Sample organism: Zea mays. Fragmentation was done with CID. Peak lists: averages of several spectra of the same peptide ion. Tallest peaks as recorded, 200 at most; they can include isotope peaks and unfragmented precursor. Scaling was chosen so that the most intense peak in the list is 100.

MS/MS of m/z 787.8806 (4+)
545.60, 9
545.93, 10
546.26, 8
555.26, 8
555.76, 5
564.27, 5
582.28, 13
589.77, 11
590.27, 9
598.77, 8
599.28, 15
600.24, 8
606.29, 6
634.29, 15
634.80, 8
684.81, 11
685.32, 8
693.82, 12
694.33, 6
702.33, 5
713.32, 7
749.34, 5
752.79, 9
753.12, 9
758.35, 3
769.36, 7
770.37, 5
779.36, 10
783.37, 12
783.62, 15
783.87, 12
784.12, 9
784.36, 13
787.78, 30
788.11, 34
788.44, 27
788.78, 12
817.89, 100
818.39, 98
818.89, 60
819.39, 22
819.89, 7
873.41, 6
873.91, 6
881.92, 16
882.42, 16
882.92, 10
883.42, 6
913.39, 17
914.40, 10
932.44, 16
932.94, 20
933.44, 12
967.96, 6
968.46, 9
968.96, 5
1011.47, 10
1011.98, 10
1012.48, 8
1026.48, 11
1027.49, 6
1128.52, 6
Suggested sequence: ADFEHLAELTSATQPTSERPDFVGC[+57.0215]LTR (highly likely)
PTMs: carbamidomethylation on C25
Elemental formula: C135H210N38O47S
Calculated monoisotopic mass: 3147.4931 Da
Bond coverage: 12 of 27
Residues the ladder does not order: A1-H5, T16-V23, G24-R28
Fragment matches: 545.60 (y14^3+) | 545.93 (y14^3+ M+1) | 546.26 (y14^3+ M+2) | 555.26 (b10-18^2+) | 555.76 (b10-18^2+ M+1) | 564.27 (b10^2+) | 598.77 (b11-18^2+) | 600.24 (b5) | 606.29 (y5) | 634.29 (b12-18^2+) | 634.80 (b12-18^2+ M+1) | 684.81 (b13-18^2+) | 685.32 (a6) | 693.82 (b13^2+) | 694.33 (b13^2+ M+1) | 713.32 (b6) | 749.34 (b14-17^2+) | 769.36 (y13^2+) | 783.37 (precursor-18^4+) | 783.62 (precursor-17^4+) | 783.87 (precursor-17^4+ M+1) | 784.12 (precursor-17^4+ M+2) | 784.36 (b7) | 817.89 (y14^2+) | 818.39 (y14^2+ M+1) | 818.89 (y14^2+ M+2) | 819.39 (y14^2+ M+3) | 873.41 (y15-17^2+) | 873.91 (y15-17^2+ M+1) | 881.92 (y15^2+) | 882.42 (y15^2+ M+1) | 882.92 (y15^2+ M+2) | 883.42 (y15^2+ M+3) | 913.39 (b8) | 914.40 (b8 M+1) | 932.44 (y16^2+) | 932.94 (y16^2+ M+1) | 933.44 (y16^2+ M+2) | 967.96 (y17^2+) | 968.46 (y17^2+ M+1) | 968.96 (y17^2+ M+2) | 1011.47 (y18^2+) | 1011.98 (y18^2+ M+1) | 1012.48 (y18^2+ M+2) | 1026.48 (b9) | 1027.49 (b9 M+1)